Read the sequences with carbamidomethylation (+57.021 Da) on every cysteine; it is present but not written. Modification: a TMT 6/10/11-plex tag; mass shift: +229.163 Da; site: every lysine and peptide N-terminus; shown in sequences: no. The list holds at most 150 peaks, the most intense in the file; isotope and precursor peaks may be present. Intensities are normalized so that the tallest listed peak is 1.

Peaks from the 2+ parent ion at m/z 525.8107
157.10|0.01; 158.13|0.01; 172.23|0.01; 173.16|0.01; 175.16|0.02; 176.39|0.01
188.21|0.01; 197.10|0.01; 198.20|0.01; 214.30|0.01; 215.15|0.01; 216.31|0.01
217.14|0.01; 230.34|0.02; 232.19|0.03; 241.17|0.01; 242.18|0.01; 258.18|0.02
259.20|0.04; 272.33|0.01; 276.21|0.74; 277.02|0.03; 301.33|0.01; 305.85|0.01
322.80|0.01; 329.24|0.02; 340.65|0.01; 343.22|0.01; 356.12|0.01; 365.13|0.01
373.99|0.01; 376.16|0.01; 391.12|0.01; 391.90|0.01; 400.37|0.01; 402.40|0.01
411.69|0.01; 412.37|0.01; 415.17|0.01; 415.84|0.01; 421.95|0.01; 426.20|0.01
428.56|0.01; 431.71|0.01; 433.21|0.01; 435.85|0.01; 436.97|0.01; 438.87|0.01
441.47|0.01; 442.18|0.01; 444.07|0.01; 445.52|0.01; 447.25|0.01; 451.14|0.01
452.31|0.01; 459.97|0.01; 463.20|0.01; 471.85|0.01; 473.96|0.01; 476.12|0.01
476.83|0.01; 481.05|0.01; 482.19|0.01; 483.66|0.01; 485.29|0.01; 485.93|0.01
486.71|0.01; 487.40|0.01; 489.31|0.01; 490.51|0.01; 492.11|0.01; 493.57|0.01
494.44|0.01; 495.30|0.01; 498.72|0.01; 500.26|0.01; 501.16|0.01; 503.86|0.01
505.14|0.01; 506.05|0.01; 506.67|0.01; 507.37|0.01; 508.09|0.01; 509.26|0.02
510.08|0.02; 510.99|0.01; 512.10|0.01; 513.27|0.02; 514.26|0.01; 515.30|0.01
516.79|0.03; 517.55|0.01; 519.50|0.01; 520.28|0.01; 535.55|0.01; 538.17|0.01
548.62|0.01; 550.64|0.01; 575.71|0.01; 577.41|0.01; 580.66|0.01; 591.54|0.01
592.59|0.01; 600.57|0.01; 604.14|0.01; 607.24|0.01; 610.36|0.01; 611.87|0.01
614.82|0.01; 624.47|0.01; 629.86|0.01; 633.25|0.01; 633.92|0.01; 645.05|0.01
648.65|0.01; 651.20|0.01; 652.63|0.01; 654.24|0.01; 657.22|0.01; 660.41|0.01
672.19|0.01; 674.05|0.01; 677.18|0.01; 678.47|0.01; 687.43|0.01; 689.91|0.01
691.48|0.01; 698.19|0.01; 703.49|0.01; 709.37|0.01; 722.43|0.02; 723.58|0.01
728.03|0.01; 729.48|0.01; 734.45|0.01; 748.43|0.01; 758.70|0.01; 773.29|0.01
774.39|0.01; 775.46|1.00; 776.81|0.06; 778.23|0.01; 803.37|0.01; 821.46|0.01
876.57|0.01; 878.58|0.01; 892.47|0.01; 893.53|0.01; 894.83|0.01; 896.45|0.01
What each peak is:
y1+: 175.16
y2+: 276.21
b1+: 329.24
b3+: 513.27
b5+: 775.46
y2-NH3+: 259.20
parent-H2O++: 516.79
b3+ isotope: 514.26
Assignment: VALFDTR
Conf.: 99%
PTMs: only the fixed ones | Elemental formula: C45[13C]4H80N11[15N]O13 | Explained intensity: 71% | Backbone bonds with an ion: 4 of 6 | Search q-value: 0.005 | Protein match: CN hydrolase domain-containing protein (PAPYR_8887, A0ABQ8U9Q8) | Protein positions: 404-410 | Organism: Paratrimastix pyriformis | Residues the ladder does not order: A2-L3, F4-D5

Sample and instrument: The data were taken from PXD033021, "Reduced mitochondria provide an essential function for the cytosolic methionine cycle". The sample derives from Paratrimastix pyriformis. Experimental condition: material: cells; tmt channels: differential centrifugation subcellular fractions (LOPIT). Digest: trypsin. Acquisition: CID on Orbitrap Fusion. Fragment masses are of low resolution, good to about 0.5 m/z.